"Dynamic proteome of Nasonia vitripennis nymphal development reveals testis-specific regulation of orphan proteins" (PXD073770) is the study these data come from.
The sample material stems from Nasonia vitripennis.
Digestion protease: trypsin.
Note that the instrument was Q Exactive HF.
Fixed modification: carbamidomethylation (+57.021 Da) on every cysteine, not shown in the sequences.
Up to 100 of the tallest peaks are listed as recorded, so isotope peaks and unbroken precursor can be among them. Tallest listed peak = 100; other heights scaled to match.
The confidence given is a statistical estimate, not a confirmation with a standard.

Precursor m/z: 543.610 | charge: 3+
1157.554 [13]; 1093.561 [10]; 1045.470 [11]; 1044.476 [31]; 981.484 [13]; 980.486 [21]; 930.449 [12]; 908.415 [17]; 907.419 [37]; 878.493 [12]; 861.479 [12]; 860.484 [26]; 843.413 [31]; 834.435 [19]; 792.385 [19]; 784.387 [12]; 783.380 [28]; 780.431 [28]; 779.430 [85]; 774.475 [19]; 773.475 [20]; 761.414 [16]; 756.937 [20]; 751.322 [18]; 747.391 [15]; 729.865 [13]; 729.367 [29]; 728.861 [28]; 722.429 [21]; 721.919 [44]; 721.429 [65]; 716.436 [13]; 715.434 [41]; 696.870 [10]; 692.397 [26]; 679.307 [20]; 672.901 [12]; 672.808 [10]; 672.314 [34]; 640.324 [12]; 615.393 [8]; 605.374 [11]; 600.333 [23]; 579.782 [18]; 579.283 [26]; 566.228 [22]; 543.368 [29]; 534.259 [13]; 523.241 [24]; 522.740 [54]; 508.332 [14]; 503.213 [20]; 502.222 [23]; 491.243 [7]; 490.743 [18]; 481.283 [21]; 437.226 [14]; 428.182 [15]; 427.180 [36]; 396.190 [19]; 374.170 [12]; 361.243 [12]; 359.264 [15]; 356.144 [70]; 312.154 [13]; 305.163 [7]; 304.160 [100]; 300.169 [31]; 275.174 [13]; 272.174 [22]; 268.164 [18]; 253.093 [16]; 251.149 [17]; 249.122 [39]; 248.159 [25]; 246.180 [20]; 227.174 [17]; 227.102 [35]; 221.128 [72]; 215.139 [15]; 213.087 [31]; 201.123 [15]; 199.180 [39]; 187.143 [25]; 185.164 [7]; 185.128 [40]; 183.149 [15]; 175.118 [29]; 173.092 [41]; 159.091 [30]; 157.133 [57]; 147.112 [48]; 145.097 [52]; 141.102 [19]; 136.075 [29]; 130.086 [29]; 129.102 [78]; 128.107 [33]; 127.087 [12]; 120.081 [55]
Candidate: ATLWLHDLLM[Oxidation]DER
Estimated confidence: 0.99
Not ruled out: none
Modifications: oxidation on M10 | Monoisotopic mass: 1627.8028 Da | Backbone bonds with an ion: 10 of 12 | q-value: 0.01 | Neutral mass: 1627.808 Da | Order not shown by the fragments: A1-T2, M10-D11
Peak identities: a2 145.10 | Imm-W 159.09 | b2 173.09 | y1 175.12 | b3-H2O 268.16 | y2 304.16 | y2+i 305.16 | int WLH 437.23 | y8-CH4SO²⁺ 490.74 | y8-CH4SO²⁺+i 491.24 | y4-CH4SO 502.22 | y8²⁺ 522.74 | y8²⁺+i 523.24 | y4 566.23 | y9²⁺ 579.28 | y9²⁺+i 579.78 | y10-CH4SO²⁺ 640.32 | y10²⁺ 672.31 | y5 679.31 | y11²⁺ 728.86 | y11²⁺+i 729.37 | y11²⁺+2i 729.87 | y6 792.39 | y7-CH4SO 843.41 | y7 907.42 | y7+i 908.42 | y8 1044.48 | y9-CH4SO 1093.56 | y9 1157.55